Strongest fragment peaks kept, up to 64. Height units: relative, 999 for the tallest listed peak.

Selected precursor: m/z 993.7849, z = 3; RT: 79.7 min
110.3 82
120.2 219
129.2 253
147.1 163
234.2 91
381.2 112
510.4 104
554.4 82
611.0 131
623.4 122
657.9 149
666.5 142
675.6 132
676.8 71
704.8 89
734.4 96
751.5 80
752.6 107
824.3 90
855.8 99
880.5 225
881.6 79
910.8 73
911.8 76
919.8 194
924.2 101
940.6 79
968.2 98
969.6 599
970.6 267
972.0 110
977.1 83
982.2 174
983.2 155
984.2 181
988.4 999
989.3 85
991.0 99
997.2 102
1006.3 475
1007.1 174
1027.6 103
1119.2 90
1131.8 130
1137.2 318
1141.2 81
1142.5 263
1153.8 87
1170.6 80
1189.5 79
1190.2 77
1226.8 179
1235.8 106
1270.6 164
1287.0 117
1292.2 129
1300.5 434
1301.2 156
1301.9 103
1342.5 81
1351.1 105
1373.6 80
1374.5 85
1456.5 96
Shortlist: {"[-17.0265]-QRELLQEFDQSASDENHPESAGFFSK": "secure"}
Formula: C129H187N35O47
Explained intensity: 53%
Protein's organism: Methylorubrum extorquens
Order not shown by the fragments: Q1-E3, S11-D14, N16-H17, P18-E19, S20-F23
Fragment matches: y1 at 147.1, y2 at 234.2, y3 at 381.2, y9 at 969.6, y11²⁺ at 611.0, y12²⁺ at 675.6, y17²⁺ at 919.8, y18²⁺ at 977.1, y22²⁺ at 1235.8, y22³⁺ at 824.3, y23²⁺ at 1292.2, b5 at 623.4, b6 at 751.5, b7 at 880.5, b8 at 1027.6, b9 at 1142.5, b10 at 1270.6, b17²⁺ at 1006.3, b19²⁺ at 1119.2, b23²⁺ at 1300.5, b24²⁺ at 1373.6, y1-H2O at 129.2, y18-H2O²⁺ at 968.2, b6-NH3 at 734.4, b20-H2O²⁺ at 1153.8, y16²⁺ or y23-H2O³⁺ at 855.8, b22²⁺ or y22-H2O²⁺ at 1226.8, immonium F at 120.2, b7 isotope at 881.6, y9 isotope at 970.6

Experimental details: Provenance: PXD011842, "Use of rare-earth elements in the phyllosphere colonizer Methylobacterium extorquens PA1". The analysed material came from Methylorubrum extorquens PA1. The sample: strain: PA1; material: bacterial cells. Digest: trypsin. Spectra were acquired by HCD fragmentation; the instrument was Orbitrap Fusion. Fragments were measured at unit resolution, so match them within 0.5 m/z.